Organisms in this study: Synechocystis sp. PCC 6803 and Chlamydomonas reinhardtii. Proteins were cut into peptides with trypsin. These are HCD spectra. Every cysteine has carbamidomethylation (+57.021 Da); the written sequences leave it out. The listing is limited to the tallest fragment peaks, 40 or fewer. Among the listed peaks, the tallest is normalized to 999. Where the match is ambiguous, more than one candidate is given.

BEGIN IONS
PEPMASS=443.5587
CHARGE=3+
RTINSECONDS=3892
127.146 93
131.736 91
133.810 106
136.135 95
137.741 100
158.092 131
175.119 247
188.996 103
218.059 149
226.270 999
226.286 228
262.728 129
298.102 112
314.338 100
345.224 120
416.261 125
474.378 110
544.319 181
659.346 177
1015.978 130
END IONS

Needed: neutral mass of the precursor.
1327.654 Da, found by subtracting 1.00728 from the m/z and multiplying the difference by 3.

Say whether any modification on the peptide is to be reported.
Modifications to report: none.

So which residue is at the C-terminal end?
Arginine (R)

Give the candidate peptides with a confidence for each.
GCELPLDQAVAR
Confidence: 0.99

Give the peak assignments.
158.09 is y1-NH3 | 175.12 is y1 | 218.06 is b2 | 345.22 is y3 | 416.26 is y4 | 544.32 is y5 | 659.35 is y6